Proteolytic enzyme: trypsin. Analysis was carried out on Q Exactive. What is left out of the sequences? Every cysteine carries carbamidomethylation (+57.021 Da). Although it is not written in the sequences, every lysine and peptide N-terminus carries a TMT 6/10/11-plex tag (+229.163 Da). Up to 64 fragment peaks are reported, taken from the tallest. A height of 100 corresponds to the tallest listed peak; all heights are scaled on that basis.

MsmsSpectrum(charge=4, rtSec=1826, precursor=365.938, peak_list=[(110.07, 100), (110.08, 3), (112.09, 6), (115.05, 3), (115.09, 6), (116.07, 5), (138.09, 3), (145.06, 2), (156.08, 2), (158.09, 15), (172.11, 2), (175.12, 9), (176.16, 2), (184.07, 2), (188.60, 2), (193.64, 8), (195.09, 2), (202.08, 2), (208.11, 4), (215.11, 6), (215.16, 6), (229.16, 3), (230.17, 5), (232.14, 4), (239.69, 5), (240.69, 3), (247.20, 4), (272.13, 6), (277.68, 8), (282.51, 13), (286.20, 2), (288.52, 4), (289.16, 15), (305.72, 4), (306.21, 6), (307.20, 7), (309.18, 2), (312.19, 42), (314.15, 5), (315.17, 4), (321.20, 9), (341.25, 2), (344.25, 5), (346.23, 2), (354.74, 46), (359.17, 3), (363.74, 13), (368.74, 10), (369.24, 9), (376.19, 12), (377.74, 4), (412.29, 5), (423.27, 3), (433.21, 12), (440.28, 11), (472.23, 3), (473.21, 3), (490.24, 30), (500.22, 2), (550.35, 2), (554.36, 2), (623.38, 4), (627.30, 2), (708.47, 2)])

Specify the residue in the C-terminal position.
Arginine (R).

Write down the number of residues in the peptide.
It contains 12 residues.

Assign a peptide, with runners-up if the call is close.
RAPS(+79.97)IHGGSGGR
Confidence: 0.99

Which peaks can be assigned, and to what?
imm. H (110.07); b4-98(2+) (312.19); y6 (490.24); y3 (289.16); y1-17 (158.09); y4 (376.19); y5 (433.21); b2-17 (440.28); b5-98(2+) (368.74); y1 (175.12); b3(2+) (277.68); b1(2+) (193.64); y2-17 (215.11); imm. R-17 (112.09); y3-17 (272.13); whole tag (230.17); y7(2+) (314.15); y5-18(2+) (208.11); y2 (232.14); b4-98 (623.38); b2(2+) (229.16); y6-18 (472.23); int. GG (115.05); y6-17 (473.21); int. GS (145.06); int. GGS (202.08); int. HG (195.09); y7 (627.30); int. GGS-18 (184.07); y4(2+) (188.60); b3 (554.36)